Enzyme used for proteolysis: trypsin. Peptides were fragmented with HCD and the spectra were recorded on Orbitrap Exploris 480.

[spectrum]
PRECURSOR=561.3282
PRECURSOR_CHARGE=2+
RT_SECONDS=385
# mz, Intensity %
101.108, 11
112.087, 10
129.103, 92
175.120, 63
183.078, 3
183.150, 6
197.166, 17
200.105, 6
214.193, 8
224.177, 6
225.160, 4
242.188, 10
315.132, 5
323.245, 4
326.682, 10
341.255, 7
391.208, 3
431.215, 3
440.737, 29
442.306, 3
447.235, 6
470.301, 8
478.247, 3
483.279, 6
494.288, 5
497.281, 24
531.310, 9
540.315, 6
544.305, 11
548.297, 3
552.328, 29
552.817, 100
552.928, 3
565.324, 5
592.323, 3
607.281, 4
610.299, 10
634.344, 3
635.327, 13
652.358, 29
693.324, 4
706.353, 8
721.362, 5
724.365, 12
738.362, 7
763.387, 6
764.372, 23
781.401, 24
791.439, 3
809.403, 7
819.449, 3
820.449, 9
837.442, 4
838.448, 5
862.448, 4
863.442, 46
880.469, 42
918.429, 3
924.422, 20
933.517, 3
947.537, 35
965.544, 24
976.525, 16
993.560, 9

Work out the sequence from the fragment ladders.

Precursor m/z 561.3282, charge 2+, neutral mass 1120.642 Da.

y ions: C-terminus first, starting mass water plus a proton (19.018):
y1 175.120: +156.102 = R
y3 494.288: +319.168 = a gap (could be R + Y, in either order)
y4 565.324: +71.036 = A
y5 652.358: +87.034 = S
y6 781.401: +129.043 = E
y7 880.469: +99.068 = V
y8 993.560: +113.091 = L/I
Mass difference, last y ion to MH+: 128.09 = K

b ions: N-terminus first, starting mass one proton (1.007):
b2 242.188: +241.181 = a gap (could be K + L/I, in either order)
b3 341.255: +99.067 = V
b4 470.301: +129.046 = E
b? 791.439: +321.138 = a gap, left open
b? 947.537: +156.098 = R
Last b ion to MH+ minus water: 156.10 = R

b 791.439 plus y 494.288 differs from the neutral mass plus two protons by 163.07 = Y

The match is the peptide KIVESAYRR. Its calculated mass is 1120.635 Da. The ladders do not distinguish L from I.

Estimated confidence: 99%
Assignments: a1 101.108; imm. R-17 112.087; y1 175.120; a2 214.193; b2-18 224.177; b2-17 225.160; b2 242.188; b3-18 323.245; y5^2 326.682; b3 341.255; y6^2 391.208; y7^2 440.737; a4 442.306; b4 470.301; internal SAYR 478.247; y3 494.288; y8^2 497.281; y4-17 548.297; precursor-18^2 552.328; precursor-17^2 552.817; y4 565.324; y5-18 634.344; y5-17 635.327; y5 652.358; y6-18 763.387; y6-17 764.372; y6 781.401; b7 791.439; y7-17 863.442; y7 880.469; b8 947.537; y8-17 976.525; y8 993.560
Likely also present: AQDAQYGSQR/2 at m/z 562.26, with b2 200.105; b3 315.132; y4 447.235; y5 610.299; y6 738.362; y8 924.422